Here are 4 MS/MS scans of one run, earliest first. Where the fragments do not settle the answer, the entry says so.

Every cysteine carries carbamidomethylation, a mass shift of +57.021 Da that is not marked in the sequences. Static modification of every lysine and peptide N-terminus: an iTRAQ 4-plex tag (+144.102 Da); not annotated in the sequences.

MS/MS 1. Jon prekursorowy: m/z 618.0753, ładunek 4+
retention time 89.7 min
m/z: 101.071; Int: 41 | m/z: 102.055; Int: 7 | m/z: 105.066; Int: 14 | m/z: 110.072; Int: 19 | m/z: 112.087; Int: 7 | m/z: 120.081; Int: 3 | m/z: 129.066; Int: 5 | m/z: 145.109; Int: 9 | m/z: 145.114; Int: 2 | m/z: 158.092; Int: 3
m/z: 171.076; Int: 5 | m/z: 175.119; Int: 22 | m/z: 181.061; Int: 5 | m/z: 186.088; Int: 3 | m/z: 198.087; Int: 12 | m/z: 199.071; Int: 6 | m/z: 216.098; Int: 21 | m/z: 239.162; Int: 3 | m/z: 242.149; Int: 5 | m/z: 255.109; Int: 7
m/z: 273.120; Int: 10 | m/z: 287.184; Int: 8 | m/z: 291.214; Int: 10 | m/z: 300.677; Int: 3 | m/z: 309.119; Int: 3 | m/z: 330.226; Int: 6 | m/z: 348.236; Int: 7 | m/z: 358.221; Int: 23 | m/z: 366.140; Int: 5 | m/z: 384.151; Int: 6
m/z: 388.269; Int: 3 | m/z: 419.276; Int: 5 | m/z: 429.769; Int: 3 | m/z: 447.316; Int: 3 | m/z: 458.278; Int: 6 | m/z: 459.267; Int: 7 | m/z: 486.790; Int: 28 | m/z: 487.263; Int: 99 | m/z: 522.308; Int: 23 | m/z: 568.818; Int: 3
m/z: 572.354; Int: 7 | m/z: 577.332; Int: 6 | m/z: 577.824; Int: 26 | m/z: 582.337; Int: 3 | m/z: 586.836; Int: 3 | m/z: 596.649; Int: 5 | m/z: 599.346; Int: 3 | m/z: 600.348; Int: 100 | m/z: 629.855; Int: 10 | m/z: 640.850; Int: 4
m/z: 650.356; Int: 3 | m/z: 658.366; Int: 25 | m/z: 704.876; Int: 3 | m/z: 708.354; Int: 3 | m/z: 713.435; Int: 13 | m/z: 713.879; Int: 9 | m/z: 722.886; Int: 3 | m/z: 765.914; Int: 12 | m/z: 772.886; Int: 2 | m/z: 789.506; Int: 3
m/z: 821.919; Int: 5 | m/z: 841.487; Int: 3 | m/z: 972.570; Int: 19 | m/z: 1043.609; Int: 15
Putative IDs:
1. AAAELLQSQGSQAGGS(ph)QTLKR (0.95)
Explained intensity: 76%
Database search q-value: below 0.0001
Stretches of unproven order: A1-A2, S8-S16, Q17-L19
Peak assignments:
m/z: 101.071; Int: 41 [Q immonium] | m/z: 102.055; Int: 7 [E immonium] | m/z: 105.066; Int: 14 [?] | m/z: 110.072; Int: 19 [?] | m/z: 112.087; Int: 7 [R-NH3 immonium] | m/z: 120.081; Int: 3 [?] | m/z: 129.066; Int: 5 [int. AG] | m/z: 145.109; Int: 9 [whole tag] | m/z: 145.114; Int: 2 [?] | m/z: 158.092; Int: 3 [y(1)-NH3]
m/z: 171.076; Int: 5 [?] | m/z: 175.119; Int: 22 [y(1)] | m/z: 181.061; Int: 5 [?] | m/z: 186.088; Int: 3 [int. QG] | m/z: 198.087; Int: 12 [int. QS-H2O] | m/z: 199.071; Int: 6 [?] | m/z: 216.098; Int: 21 [int. QS] | m/z: 239.162; Int: 3 [?] | m/z: 242.149; Int: 5 [int. LQ] | m/z: 255.109; Int: 7 [int. SQG-H2O]
m/z: 273.120; Int: 10 [int. SQG] | m/z: 287.184; Int: 8 [b(2)] | m/z: 291.214; Int: 10 [?] | m/z: 300.677; Int: 3 [?] | m/z: 309.119; Int: 3 [?] | m/z: 330.226; Int: 6 [a(3)] | m/z: 348.236; Int: 7 [?] | m/z: 358.221; Int: 23 [b(3)] | m/z: 366.140; Int: 5 [?] | m/z: 384.151; Int: 6 [?]
m/z: 388.269; Int: 3 [?] | m/z: 419.276; Int: 5 [?] | m/z: 429.769; Int: 3 [y(6)-H3PO4²⁺] | m/z: 447.316; Int: 3 [y(2)] | m/z: 458.278; Int: 6 [y(7)-H3PO4²⁺] | m/z: 459.267; Int: 7 [a(4)] | m/z: 486.790; Int: 28 [y(8)-H3PO4²⁺] | m/z: 487.263; Int: 99 [b(4)] | m/z: 522.308; Int: 23 [y(9)-H3PO4²⁺] | m/z: 568.818; Int: 3 [?]
m/z: 572.354; Int: 7 [a(5)] | m/z: 577.332; Int: 6 [?] | m/z: 577.824; Int: 26 [?] | m/z: 582.337; Int: 3 [b(5)-H2O] | m/z: 586.836; Int: 3 [?] | m/z: 596.649; Int: 5 [?] | m/z: 599.346; Int: 3 [?] | m/z: 600.348; Int: 100 [b(5)] | m/z: 629.855; Int: 10 [y(11)-H3PO4²⁺] | m/z: 640.850; Int: 4 [?]
m/z: 650.356; Int: 3 [?] | m/z: 658.366; Int: 25 [y(12)-H3PO4²⁺] | m/z: 704.876; Int: 3 [?] | m/z: 708.354; Int: 3 [?] | m/z: 713.435; Int: 13 [b(6)] | m/z: 713.879; Int: 9 [?] | m/z: 722.886; Int: 3 [?] | m/z: 765.914; Int: 12 [y(14)-H3PO4²⁺] | m/z: 772.886; Int: 2 [?] | m/z: 789.506; Int: 3 [y(5)]
m/z: 821.919; Int: 5 [?] | m/z: 841.487; Int: 3 [b(7)] | m/z: 972.570; Int: 19 [y(8)-H3PO4] | m/z: 1043.609; Int: 15 [y(9)-H3PO4]

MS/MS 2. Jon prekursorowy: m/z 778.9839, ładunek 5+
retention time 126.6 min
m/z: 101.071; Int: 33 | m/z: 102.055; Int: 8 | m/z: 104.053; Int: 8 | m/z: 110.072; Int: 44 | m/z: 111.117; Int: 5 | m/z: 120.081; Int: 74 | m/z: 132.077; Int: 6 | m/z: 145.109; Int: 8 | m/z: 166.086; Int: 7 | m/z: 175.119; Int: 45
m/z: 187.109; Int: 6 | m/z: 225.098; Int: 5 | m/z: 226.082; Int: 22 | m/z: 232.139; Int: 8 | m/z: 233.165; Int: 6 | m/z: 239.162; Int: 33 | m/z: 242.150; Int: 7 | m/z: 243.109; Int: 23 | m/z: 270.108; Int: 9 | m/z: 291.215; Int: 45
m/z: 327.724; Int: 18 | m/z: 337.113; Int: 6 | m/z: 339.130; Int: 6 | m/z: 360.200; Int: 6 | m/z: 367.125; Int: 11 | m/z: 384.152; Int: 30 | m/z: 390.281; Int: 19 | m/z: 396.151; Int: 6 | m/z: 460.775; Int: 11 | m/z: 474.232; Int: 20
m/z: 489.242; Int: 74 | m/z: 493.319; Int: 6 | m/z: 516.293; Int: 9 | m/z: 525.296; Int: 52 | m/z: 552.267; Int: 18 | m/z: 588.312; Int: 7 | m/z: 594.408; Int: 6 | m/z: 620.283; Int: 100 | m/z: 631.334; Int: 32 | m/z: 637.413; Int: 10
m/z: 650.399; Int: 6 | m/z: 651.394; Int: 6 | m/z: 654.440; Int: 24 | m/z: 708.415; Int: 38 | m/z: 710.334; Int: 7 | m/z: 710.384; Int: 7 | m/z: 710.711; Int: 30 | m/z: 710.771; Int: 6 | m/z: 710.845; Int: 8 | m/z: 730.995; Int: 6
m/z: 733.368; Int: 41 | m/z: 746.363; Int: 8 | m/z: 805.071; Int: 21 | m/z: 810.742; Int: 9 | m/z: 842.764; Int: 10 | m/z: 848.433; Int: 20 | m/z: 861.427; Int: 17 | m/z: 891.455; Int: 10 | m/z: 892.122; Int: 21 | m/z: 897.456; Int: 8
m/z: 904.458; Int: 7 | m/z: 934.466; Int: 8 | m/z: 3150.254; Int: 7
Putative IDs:
1. SQEMLQNQFIGEDTRLNINSS(ph)PDEHEPLLRR (0.65)
2. SQEMLQNQFIGEDTRLNINS(ph)SPDEHEPLLRR (0.10)
3. SQEMLQNQFIGEDT(ph)RLNINSSPDEHEPLLRR (0.10)
Peak assignments, assuming the first:
m/z: 101.071; Int: 33 [Q immonium] | m/z: 102.055; Int: 8 [E immonium] | m/z: 104.053; Int: 8 [M immonium] | m/z: 110.072; Int: 44 [H immonium] | m/z: 111.117; Int: 5 [?] | m/z: 120.081; Int: 74 [F immonium] | m/z: 132.077; Int: 6 [?] | m/z: 145.109; Int: 8 [whole tag] | m/z: 166.086; Int: 7 [?] | m/z: 175.119; Int: 45 [y(1)]
m/z: 187.109; Int: 6 [?] | m/z: 225.098; Int: 5 [?] | m/z: 226.082; Int: 22 [?] | m/z: 232.139; Int: 8 [b(1)] | m/z: 233.165; Int: 6 [?] | m/z: 239.162; Int: 33 [?] | m/z: 242.150; Int: 7 [int. LQ] | m/z: 243.109; Int: 23 [int. QN] | m/z: 270.108; Int: 9 [?] | m/z: 291.215; Int: 45 [?]
m/z: 327.724; Int: 18 [y(5)²⁺] | m/z: 337.113; Int: 6 [?] | m/z: 339.130; Int: 6 [?] | m/z: 360.200; Int: 6 [b(2)] | m/z: 367.125; Int: 11 [?] | m/z: 384.152; Int: 30 [?] | m/z: 390.281; Int: 19 [?] | m/z: 396.151; Int: 6 [int. EHE] | m/z: 460.775; Int: 11 [y(7)²⁺] | m/z: 474.232; Int: 20 [?]
m/z: 489.242; Int: 74 [b(3)] | m/z: 493.319; Int: 6 [?] | m/z: 516.293; Int: 9 [y(8)-H2O²⁺] | m/z: 525.296; Int: 52 [y(8)²⁺] | m/z: 552.267; Int: 18 [?] | m/z: 588.312; Int: 7 [?] | m/z: 594.408; Int: 6 [?] | m/z: 620.283; Int: 100 [b(4)] | m/z: 631.334; Int: 32 [y(10)²⁺] | m/z: 637.413; Int: 10 [y(5)-NH3]
m/z: 650.399; Int: 6 [?] | m/z: 651.394; Int: 6 [?] | m/z: 654.440; Int: 24 [y(5)] | m/z: 708.415; Int: 38 [?] | m/z: 710.334; Int: 7 [?] | m/z: 710.384; Int: 7 [?] | m/z: 710.711; Int: 30 [?] | m/z: 710.771; Int: 6 [?] | m/z: 710.845; Int: 8 [?] | m/z: 730.995; Int: 6 [?]
m/z: 733.368; Int: 41 [b(5)] | m/z: 746.363; Int: 8 [?] | m/z: 805.071; Int: 21 [?] | m/z: 810.742; Int: 9 [?] | m/z: 842.764; Int: 10 [?] | m/z: 848.433; Int: 20 [?] | m/z: 861.427; Int: 17 [b(6)] | m/z: 891.455; Int: 10 [?] | m/z: 892.122; Int: 21 [?] | m/z: 897.456; Int: 8 [?]
m/z: 904.458; Int: 7 [?] | m/z: 934.466; Int: 8 [?] | m/z: 3150.254; Int: 7 [?]

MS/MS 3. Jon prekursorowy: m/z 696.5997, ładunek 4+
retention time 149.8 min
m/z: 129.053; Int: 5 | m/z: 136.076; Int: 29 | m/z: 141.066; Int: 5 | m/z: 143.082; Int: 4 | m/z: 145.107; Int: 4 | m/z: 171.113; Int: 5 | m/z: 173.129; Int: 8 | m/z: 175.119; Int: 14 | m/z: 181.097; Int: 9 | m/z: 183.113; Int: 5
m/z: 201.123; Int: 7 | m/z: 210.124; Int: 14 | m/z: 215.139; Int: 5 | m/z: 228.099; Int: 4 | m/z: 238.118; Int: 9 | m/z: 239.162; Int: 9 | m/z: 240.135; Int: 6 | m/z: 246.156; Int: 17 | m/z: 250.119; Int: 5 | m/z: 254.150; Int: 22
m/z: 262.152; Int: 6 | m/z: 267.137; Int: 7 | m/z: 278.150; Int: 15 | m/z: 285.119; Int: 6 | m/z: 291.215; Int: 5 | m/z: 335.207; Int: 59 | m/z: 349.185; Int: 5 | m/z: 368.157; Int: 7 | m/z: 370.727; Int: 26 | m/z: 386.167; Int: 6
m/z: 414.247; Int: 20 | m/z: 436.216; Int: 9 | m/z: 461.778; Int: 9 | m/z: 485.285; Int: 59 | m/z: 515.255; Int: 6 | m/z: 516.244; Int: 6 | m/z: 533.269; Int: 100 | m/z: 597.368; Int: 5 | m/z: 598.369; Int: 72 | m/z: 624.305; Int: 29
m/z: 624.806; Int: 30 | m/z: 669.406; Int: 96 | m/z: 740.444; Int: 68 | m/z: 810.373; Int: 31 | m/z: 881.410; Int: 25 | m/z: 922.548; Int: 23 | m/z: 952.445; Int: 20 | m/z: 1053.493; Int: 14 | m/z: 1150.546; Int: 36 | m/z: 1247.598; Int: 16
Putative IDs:
1. TPAALAALS(ph)LTGSGTPPTAANYPSSSR (0.80)
2. TPAALAALSLTGSGT(ph)PPTAANYPSSSR (0.10)
Peak assignments, assuming the first:
m/z: 129.053; Int: 5 [?] | m/z: 136.076; Int: 29 [Y immonium] | m/z: 141.066; Int: 5 [?] | m/z: 143.082; Int: 4 [int. AA] | m/z: 145.107; Int: 4 [?] | m/z: 171.113; Int: 5 [?] | m/z: 173.129; Int: 8 [?] | m/z: 175.119; Int: 14 [y(1)] | m/z: 181.097; Int: 9 [?] | m/z: 183.113; Int: 5 [?]
m/z: 201.123; Int: 7 [?] | m/z: 210.124; Int: 14 [?] | m/z: 215.139; Int: 5 [int. LT] | m/z: 228.099; Int: 4 [?] | m/z: 238.118; Int: 9 [?] | m/z: 239.162; Int: 9 [?] | m/z: 240.135; Int: 6 [int. PAA] | m/z: 246.156; Int: 17 [b(1)] | m/z: 250.119; Int: 5 [?] | m/z: 254.150; Int: 22 [?]
m/z: 262.152; Int: 6 [y(2)] | m/z: 267.137; Int: 7 [y(5)²⁺] | m/z: 278.150; Int: 15 [?] | m/z: 285.119; Int: 6 [?] | m/z: 291.215; Int: 5 [?] | m/z: 335.207; Int: 59 [?] | m/z: 349.185; Int: 5 [y(3)] | m/z: 368.157; Int: 7 [?] | m/z: 370.727; Int: 26 [?] | m/z: 386.167; Int: 6 [?]
m/z: 414.247; Int: 20 [b(3)] | m/z: 436.216; Int: 9 [y(4)] | m/z: 461.778; Int: 9 [?] | m/z: 485.285; Int: 59 [b(4)] | m/z: 515.255; Int: 6 [y(5)-H2O] | m/z: 516.244; Int: 6 [y(5)-NH3] | m/z: 533.269; Int: 100 [y(5)] | m/z: 597.368; Int: 5 [?] | m/z: 598.369; Int: 72 [b(5)] | m/z: 624.305; Int: 29 [y(12)²⁺]
m/z: 624.806; Int: 30 [y(12)²⁺ 13C] | m/z: 669.406; Int: 96 [b(6)] | m/z: 740.444; Int: 68 [b(7)] | m/z: 810.373; Int: 31 [y(7)] | m/z: 881.410; Int: 25 [y(8)] | m/z: 922.548; Int: 23 [b(9)-H3PO4] | m/z: 952.445; Int: 20 [y(9)] | m/z: 1053.493; Int: 14 [y(10)] | m/z: 1150.546; Int: 36 [y(11)] | m/z: 1247.598; Int: 16 [y(12)]

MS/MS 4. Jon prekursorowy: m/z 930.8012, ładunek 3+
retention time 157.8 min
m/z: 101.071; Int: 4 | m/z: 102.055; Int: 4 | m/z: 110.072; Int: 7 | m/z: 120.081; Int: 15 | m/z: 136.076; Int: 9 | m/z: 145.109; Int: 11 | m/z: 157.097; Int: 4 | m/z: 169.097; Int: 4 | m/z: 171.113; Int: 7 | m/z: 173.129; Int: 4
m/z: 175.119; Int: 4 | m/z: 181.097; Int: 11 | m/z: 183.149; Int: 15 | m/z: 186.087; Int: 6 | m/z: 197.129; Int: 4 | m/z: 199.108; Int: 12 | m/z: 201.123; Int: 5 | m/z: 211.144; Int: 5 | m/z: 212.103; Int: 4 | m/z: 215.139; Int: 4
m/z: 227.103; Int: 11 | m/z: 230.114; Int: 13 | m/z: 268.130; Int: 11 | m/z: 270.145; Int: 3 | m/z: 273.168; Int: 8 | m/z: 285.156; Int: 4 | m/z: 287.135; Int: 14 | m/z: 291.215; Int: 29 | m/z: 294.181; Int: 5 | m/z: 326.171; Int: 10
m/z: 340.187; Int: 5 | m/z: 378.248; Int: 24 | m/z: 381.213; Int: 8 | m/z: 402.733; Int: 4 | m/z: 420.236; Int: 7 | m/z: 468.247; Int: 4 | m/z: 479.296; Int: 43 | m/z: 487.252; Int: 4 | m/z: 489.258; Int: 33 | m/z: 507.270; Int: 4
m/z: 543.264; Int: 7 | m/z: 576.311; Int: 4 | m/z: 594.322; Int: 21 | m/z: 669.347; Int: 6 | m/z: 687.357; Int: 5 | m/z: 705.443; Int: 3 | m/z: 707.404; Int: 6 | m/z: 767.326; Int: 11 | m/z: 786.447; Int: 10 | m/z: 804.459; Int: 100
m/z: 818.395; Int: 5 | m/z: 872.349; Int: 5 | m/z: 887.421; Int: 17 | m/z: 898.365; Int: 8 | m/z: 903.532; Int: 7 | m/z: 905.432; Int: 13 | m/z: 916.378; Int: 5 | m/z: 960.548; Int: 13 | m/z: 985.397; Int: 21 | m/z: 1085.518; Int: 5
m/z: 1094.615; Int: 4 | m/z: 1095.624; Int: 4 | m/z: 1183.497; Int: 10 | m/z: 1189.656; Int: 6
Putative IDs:
1. QFS(ph)PTMSPTLSSITQGVPLDTSK (0.95)
Explained intensity: 80%
Stretches of unproven order: S3-M6, S7-I13, T14-Q15
Peak assignments:
m/z: 101.071; Int: 4 [Q immonium] | m/z: 102.055; Int: 4 [?] | m/z: 110.072; Int: 7 [?] | m/z: 120.081; Int: 15 [F immonium] | m/z: 136.076; Int: 9 [?] | m/z: 145.109; Int: 11 [whole tag] | m/z: 157.097; Int: 4 [int. GV] | m/z: 169.097; Int: 4 [?] | m/z: 171.113; Int: 7 [int. PT-CO] | m/z: 173.129; Int: 4 [int. LS-CO]
m/z: 175.119; Int: 4 [?] | m/z: 181.097; Int: 11 [int. PT-H2O] | m/z: 183.149; Int: 15 [int. PL-CO] | m/z: 186.087; Int: 6 [int. QG] | m/z: 197.129; Int: 4 [int. VP] | m/z: 199.108; Int: 12 [int. PT] | m/z: 201.123; Int: 5 [int. LS] | m/z: 211.144; Int: 5 [int. PL] | m/z: 212.103; Int: 4 [int. TQ-H2O] | m/z: 215.139; Int: 4 [int. TL]
m/z: 227.103; Int: 11 [?] | m/z: 230.114; Int: 13 [int. TQ] | m/z: 268.130; Int: 11 [?] | m/z: 270.145; Int: 3 [?] | m/z: 273.168; Int: 8 [b(1)] | m/z: 285.156; Int: 4 [int. QGV] | m/z: 287.135; Int: 14 [int. TQG] | m/z: 291.215; Int: 29 [y(1)] | m/z: 294.181; Int: 5 [?] | m/z: 326.171; Int: 10 [int. PLD]
m/z: 340.187; Int: 5 [?] | m/z: 378.248; Int: 24 [y(2)] | m/z: 381.213; Int: 8 [?] | m/z: 402.733; Int: 4 [y(6)²⁺] | m/z: 420.236; Int: 7 [b(2)] | m/z: 468.247; Int: 4 [?] | m/z: 479.296; Int: 43 [y(3)] | m/z: 487.252; Int: 4 [?] | m/z: 489.258; Int: 33 [b(3)-H3PO4] | m/z: 507.270; Int: 4 [?]
m/z: 543.264; Int: 7 [?] | m/z: 576.311; Int: 4 [y(4)-H2O] | m/z: 594.322; Int: 21 [y(4)] | m/z: 669.347; Int: 6 [?] | m/z: 687.357; Int: 5 [b(5)-H3PO4] | m/z: 705.443; Int: 3 [?] | m/z: 707.404; Int: 6 [y(5)] | m/z: 767.326; Int: 11 [b(5)-H2O] | m/z: 786.447; Int: 10 [y(6)-H2O] | m/z: 804.459; Int: 100 [y(6)]
m/z: 818.395; Int: 5 [b(6)-H3PO4] | m/z: 872.349; Int: 5 [?] | m/z: 887.421; Int: 17 [?] | m/z: 898.365; Int: 8 [b(6)-H2O] | m/z: 903.532; Int: 7 [y(7)] | m/z: 905.432; Int: 13 [b(7)-H3PO4] | m/z: 916.378; Int: 5 [b(6)] | m/z: 960.548; Int: 13 [y(8)] | m/z: 985.397; Int: 21 [b(7)-H2O] | m/z: 1085.518; Int: 5 [?]
m/z: 1094.615; Int: 4 [?] | m/z: 1095.624; Int: 4 [?] | m/z: 1183.497; Int: 10 [b(9)-H2O] | m/z: 1189.656; Int: 6 [y(10)]

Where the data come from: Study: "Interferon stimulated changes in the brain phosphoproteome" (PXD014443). Organism: Mus musculus. The peptides come from proteins digested with trypsin. Instrument for these spectra: Q Exactive.